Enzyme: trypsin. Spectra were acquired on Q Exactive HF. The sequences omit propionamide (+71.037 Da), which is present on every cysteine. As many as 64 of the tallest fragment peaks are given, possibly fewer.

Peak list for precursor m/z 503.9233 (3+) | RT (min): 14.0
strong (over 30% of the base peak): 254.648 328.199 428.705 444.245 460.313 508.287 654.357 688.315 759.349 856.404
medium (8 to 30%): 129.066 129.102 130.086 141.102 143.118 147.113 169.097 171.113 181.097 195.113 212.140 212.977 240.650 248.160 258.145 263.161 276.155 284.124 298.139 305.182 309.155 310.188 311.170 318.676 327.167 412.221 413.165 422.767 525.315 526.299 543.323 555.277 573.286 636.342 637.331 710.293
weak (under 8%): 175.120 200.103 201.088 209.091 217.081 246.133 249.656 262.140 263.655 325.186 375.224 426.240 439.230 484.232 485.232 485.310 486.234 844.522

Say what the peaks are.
[(856.404, "y(8)"), (444.245, "y(4)"), (428.705, "y(8)++"), (688.315, "y(6)"), (654.357, "b(6)"), (254.648, "b(5)-H2O++"), (328.199, "b(3)"), (508.287, "b(5)-H2O"), (759.349, "y(7)"), (129.102, "y(1)-H2O"), (526.299, "b(5)"), (147.113, "y(1)"), (573.286, "y(5)"), (327.167, "internal QPT"), (318.676, "b(6)-H2O++"), (141.102, "internal PA-CO"), (169.097, "internal PA"), (413.165, "internal PADE"), (309.155, "internal QPT-H2O"), (298.139, "internal EPA"), (555.277, "y(5)-H2O"), (258.145, "y(2)-H2O"), (637.331, "b(6)-NH3"), (276.155, "y(2)"), (310.188, "b(3)-H2O"), (311.170, "b(3)-NH3"), (130.086, "y(1)-NH3"), (284.124, "internal PAD"), (636.342, "b(6)-H2O"), (263.655, "b(5)++"), (200.103, "internal AQ"), (201.088, "internal AE")]

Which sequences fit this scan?
1) KAQPTQPADEPAEK: firm, 99%

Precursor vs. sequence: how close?
Calculated m/z: 503.9230; error: +0.7 ppm.

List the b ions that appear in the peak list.
b3, b5 and b6.

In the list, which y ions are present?
y1, y2, y4, y5, y6, y7 and y8.

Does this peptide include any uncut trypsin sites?
Number missed: 1, directly after K1.